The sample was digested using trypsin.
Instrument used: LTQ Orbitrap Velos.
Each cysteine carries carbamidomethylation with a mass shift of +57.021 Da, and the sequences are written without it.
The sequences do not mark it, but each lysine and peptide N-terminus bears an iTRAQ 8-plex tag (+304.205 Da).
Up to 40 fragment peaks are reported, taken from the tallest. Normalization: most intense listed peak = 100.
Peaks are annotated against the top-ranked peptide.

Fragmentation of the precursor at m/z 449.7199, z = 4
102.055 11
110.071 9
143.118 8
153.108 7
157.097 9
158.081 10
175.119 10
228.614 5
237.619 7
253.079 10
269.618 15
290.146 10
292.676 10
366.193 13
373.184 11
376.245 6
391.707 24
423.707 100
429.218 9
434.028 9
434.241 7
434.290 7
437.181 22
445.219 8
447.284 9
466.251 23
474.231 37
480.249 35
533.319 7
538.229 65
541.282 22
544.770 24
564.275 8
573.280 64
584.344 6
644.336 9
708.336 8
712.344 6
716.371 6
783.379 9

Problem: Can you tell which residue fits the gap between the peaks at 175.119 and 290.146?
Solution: A difference of 115.027 is observed; it matches aspartate (D), residue mass 115.027.

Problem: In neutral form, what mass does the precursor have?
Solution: 1794.850 Da [(m/z − 1.00728) × 4].

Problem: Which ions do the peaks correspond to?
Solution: {"102.055": "imm E", "110.071": "imm H", "175.119": "y(1)", "237.619": "y(4)-64^2", "269.618": "y(4)^2", "290.146": "y(2)", "292.676": "b(3)^2", "366.193": "b(4)^2", "373.184": "y(3)-64", "376.245": "b(1)", "423.707": "b(5)^2", "437.181": "y(3)", "445.219": "prec-18^4", "447.284": "b(2)", "474.231": "y(4)-64", "480.249": "b(6)^2", "538.229": "y(4)", "544.770": "b(7)^2", "564.275": "b(8)-18^2", "573.280": "b(8)^2", "584.344": "b(3)", "644.336": "y(6)-64", "708.336": "y(6)"}

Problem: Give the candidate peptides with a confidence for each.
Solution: AAHM[+15.9949]DLEGITM[+15.9949]DR
Chance of being right: 99%

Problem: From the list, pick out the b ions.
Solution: b1, b2, b3, b4, b5, b6, b7 and b8.

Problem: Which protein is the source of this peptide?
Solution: Argininosuccinate synthase (PTTT1_LOCUS7083, A0A8J9SPG7), residues 294 to 306.

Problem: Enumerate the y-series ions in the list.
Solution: y1, y2, y3, y4 and y6.

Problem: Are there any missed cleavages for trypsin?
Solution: Zero.